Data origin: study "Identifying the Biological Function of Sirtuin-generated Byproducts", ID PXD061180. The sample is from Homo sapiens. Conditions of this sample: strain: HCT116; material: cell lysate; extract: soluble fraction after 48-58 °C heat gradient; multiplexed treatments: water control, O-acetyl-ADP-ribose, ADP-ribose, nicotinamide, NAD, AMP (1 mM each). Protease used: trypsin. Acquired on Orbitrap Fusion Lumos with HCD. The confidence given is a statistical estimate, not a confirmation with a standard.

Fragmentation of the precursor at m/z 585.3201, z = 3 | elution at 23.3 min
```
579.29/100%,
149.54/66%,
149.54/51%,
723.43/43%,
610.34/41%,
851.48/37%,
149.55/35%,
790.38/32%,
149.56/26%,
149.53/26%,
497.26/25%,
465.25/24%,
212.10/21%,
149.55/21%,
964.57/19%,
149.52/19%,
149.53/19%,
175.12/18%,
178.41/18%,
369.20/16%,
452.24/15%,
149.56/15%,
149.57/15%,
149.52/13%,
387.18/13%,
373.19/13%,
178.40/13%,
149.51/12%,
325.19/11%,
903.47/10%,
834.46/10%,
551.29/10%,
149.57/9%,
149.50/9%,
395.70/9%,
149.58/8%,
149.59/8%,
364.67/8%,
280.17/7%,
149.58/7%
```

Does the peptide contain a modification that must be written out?
Yes. To be listed: a TMTpro tag on the N-terminus and carbamidomethylation on C1.

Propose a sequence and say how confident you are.
(+304.21)-C(+57.02)NPNLQLLQGHR
Chance of being right: 99%

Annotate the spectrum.
ion	m/z
b2+	579.29
y6+	723.43
y5+	610.34
y7+	851.48
b4+	790.38
y4+	497.26
b1+	465.25
int. NP	212.10
y8+	964.57
y1+	175.12
y3+	369.20
int. PNL	325.19
b5+	903.47
y7-NH3+	834.46
a2+	551.29

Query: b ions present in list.
b1, b2, b4 and b5.

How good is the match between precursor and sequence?
With a calculated m/z of 585.3199, the error comes to +0.4 ppm.

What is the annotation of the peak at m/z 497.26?
The signal at m/z 497.26 corresponds to y4+, namely the last 4 residues (QGHR), charge 1+.